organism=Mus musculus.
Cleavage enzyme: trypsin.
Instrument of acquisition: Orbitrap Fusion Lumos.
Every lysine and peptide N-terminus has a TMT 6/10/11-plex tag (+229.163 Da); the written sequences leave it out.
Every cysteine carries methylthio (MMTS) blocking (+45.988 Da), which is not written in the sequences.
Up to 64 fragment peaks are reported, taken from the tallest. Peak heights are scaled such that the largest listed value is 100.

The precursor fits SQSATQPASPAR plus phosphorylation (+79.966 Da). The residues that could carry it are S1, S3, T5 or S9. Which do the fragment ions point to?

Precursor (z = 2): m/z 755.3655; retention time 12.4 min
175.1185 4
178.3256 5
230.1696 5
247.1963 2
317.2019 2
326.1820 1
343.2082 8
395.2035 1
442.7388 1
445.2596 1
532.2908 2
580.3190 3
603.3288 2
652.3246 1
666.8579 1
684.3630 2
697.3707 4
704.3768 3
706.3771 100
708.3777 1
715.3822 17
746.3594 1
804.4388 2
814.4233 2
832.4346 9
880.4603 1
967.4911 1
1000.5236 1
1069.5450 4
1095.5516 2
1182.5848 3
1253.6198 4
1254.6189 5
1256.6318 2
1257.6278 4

With the modification on S9 there is a fit to b5 at 704.3768, b6 at 832.4346 and b8 at 1000.5236; with it on T5 there is not. The modification must be on S9, not on S3, to fit b4 at 603.3288, b5 at 704.3768 and b6 at 832.4346. The assignment to S9 agrees with b4 at 603.3288, b5 at 704.3768 and b6 at 832.4346, while the assignment to S1 does not. It is on S9, making the peptide SQSATQPAS(ph)PAR.

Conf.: 0.99
Ion assignments:
175.1185  y1
343.2082  y3
317.2019  b1
445.2596  b2
532.2908  b3
603.3288  b4
704.3768  b5
832.4346  b6
1000.5236  b8
326.1820  y3-NH3
580.3190  y6-H3PO4
708.3777  y7-H3PO4
880.4603  y9-H3PO4
967.4911  y10-H3PO4
1095.5516  y11-H3PO4
814.4233  b6-H2O
1069.5450  b9-H3PO4
804.4388  a6
706.3771  precursor-H3PO4++
746.3594  precursor-H2O++
230.1696  intact tag